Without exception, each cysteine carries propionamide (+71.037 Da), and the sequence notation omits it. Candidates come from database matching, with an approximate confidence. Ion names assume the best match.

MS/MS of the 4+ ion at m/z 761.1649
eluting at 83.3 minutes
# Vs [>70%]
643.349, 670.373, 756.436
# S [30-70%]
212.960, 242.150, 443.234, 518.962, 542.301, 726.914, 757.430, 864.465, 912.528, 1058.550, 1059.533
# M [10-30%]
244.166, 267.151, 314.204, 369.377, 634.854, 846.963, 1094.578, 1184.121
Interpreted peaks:
443.23	y4
542.30	y5 +V
643.35	y6 +T
756.44	y7 +L
912.53	y9 +GV
1058.55	b9
634.85	b11^2 +PL
670.37	b12^2 +A
726.91	b13^2 +I
864.47	b16^2 +TSS
1184.12	y24-NH3^2
314.20	int(VLT)
First choice: KYRIPADVDPLAITSSLSSDGVLTVNGPR [90%]
Mods: none
Elemental formula: C133H221N37O44
Calculated monoisotopic mass: 3040.6193 Da
Precursor mass error: +3.7 ppm
Share of listed intensity explained: 64%
From protein: Alpha-crystallin B chain (CRYAB, P02510)
Species: Bos taurus

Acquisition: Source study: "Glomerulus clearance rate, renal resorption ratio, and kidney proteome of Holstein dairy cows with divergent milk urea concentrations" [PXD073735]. Sampled organism(s): Bos taurus. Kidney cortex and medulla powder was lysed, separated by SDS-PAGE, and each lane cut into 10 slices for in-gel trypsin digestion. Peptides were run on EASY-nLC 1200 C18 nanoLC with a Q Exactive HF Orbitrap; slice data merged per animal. The proteins underwent trypsin digestion. Recorded on Q Exactive HF.